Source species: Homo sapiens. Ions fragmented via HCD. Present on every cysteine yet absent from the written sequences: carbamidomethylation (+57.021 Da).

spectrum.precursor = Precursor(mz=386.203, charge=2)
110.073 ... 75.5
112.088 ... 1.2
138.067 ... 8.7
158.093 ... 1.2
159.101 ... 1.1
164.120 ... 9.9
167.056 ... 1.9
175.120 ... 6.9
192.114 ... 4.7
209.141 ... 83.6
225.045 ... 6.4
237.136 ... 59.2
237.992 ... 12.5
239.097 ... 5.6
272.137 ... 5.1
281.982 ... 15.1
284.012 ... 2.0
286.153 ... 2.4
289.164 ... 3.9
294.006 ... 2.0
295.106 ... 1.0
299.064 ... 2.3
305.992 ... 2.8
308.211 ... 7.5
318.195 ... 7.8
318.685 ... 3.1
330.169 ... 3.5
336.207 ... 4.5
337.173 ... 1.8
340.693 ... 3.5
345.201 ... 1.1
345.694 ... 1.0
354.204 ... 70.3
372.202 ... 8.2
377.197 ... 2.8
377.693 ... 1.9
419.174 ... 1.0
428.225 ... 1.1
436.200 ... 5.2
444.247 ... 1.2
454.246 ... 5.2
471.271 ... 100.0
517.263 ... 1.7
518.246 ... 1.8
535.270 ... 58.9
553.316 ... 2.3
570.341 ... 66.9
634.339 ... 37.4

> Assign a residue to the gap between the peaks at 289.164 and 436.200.
That is a gap of 147.036, so it matches methionine (M) with oxidation (residue mass 147.035).

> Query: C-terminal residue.
That is arginine (R).

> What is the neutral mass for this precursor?
770.391 Da, found by subtracting 1.00728 from the m/z and multiplying the difference by 2.

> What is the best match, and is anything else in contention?
1. HVVM(+15.99)NR, 99%

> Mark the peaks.
- 175.120: y_1 +R
- 289.164: y_2 +N
- 436.200: y_3 +M(+15.99)
- 535.270: y_4 +V
- 634.339: y_5 +V
- 237.136: b_2 +HV
- 336.207: b_3 +V
- 158.093: y_1-NH3
- 272.137: y_2-NH3
- 372.202: y_3-CH4SO
- 419.174: y_3-NH3
- 471.271: y_4-CH4SO
- 517.263: y_4-H2O
- 518.246: y_4-NH3
- 570.341: y_5-CH4SO
- 318.195: b_3-H2O
- 209.141: a_2
- 308.211: a_3
- 354.204: prec-CH4SO^2
- 377.197: prec-H2O^2
- 377.693: prec-NH3^2
- 110.073: imm H
- 112.088: imm R-NH3

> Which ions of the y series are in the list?
y1, y2, y3, y4 and y5.

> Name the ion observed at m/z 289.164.
Peak at m/z 289.164, assigned y_2: the last 2 residues (NR), charge 1+.

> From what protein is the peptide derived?
Galactoside-binding soluble lectin 13 (LGALS13, Q9UHV8), residues 61 to 66.